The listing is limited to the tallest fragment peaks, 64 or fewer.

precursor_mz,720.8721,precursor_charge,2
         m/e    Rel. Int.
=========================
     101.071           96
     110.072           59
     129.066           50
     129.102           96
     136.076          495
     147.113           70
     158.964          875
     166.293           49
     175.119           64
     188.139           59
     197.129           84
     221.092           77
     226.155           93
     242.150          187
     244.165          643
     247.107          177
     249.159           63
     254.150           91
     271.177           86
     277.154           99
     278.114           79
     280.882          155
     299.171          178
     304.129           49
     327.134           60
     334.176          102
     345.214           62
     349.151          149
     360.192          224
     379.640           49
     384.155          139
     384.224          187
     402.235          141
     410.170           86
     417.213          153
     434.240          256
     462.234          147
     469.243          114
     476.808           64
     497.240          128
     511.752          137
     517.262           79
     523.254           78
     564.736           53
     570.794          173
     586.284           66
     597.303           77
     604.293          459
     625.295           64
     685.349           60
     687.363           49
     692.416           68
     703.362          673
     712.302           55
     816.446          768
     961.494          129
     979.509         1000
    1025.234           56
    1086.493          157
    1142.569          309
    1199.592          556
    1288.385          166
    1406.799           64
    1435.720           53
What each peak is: a2 at 101.071 | b2 at 129.066 | y1-H2O at 129.102 | imm. Y at 136.076 | y1 at 147.113 | GY internal at 221.092 | y2-H2O at 226.155 | b3 at 242.150 | y2 at 244.165 | YI-CO internal at 249.159 | a4 at 271.177 | YI internal at 277.154 | b4 at 299.171 | YY internal at 327.134 | LGY internal at 334.176 | y3 at 345.214 | GYY internal at 384.155 | y4-H2O at 384.224 | y4 at 402.235 | a5 at 434.240 | b5 at 462.234 | LGYY internal at 497.240 | y5 at 517.262 | y6-H2O at 586.284 | a6 at 597.303 | y6 at 604.293 | b6 at 625.295 | y7-H2O at 685.349 | y7 at 703.362 | y8 at 816.446 | y9-H2O at 961.494 | y9 at 979.509 | y10 at 1142.569 | y11 at 1199.592
Possible peptides:
- GALGYYIVSDGTPK (99%)
Elemental formula: C66H101N15O21
Cleavages seen: 12 of 13
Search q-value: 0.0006
Source protein: NADH-quinone oxidoreductase subunit D (nuoD, A0A060HPD0)
Location: 328-341
Residues the ladder does not order: G1-A2

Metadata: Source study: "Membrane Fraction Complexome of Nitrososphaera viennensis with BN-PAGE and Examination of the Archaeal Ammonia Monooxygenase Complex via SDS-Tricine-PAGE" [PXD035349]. Source organism: Nitrososphaera viennensis EN76. The study characterises the membrane protein complexes of the ammonia-oxidizing archaeon Nitrososphaera viennensis to determine the subunit composition of the ammonia monooxygenase (AMO) complex. Membrane proteins from bioreactor-grown cells were separated by blue native PAGE, and gel bands were analysed by proteomics. The main AMO band was further resolved by SDS-Tricine-PAGE, and an AmoC band was digested with trypsin, chymotrypsin or GluC to distinguish AmoC homologs. Experimental condition: strain: EN76; material: membrane fraction; medium: freshwater medium with ammonium chloride and pyruvate; setting: continuous bioreactor culture; extract: n-dodecyl-beta-D-maltoside solubilised membrane proteins, gel bands. The peptides result from digestion with trypsin. The data come from Q Exactive HF. Note that fragments of known charge are reported as if singly charged.